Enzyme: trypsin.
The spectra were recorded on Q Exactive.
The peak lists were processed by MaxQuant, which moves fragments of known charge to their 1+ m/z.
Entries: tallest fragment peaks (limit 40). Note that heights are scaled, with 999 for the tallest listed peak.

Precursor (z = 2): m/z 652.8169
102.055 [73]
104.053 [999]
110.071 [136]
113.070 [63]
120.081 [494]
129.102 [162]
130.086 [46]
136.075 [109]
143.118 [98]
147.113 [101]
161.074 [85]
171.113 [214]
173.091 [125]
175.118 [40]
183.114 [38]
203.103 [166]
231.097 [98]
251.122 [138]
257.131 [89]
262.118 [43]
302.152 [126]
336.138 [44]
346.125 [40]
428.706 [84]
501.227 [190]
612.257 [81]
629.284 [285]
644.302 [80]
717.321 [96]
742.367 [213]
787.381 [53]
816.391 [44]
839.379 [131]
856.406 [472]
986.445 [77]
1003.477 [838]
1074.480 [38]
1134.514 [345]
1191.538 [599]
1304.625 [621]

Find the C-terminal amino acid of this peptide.
Lysine [K].

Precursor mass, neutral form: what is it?
It is 1303.619 Da, since (m/z − 1.00728) × 2 gives that value.

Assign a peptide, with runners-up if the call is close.
#1 LGMFNIQH[Carbamidomethyl]C[Carbamidomethyl]K 0.90

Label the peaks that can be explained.
147.11	y(1)
501.23	y(3)
629.28	y(4)
742.37	y(5)
856.41	y(6)
428.71	y(6)^2+
1003.48	y(7)
1134.51	y(8)
1191.54	y(9)
171.11	b(2)
302.15	b(3)
129.10	y(1)-H2O
130.09	y(1)-NH3
612.26	y(4)-NH3
839.38	y(6)-NH3
986.45	y(7)-NH3
787.38	b(7)-NH3
143.12	a(2)
644.30	p-NH3^2+
1304.63	p
262.12	internal FN
336.14	internal GMF
104.05	Imm-M
110.07	Imm-H
120.08	Imm-F

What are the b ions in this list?
b2 and b3.

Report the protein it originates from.
Alpha-1-antitrypsin (SERPINA1, P01009), residues 248 to 257.

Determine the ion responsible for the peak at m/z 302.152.
Assignment for m/z 302.152: b(3), i.e. the first 3 residues (LGM), charge 1+.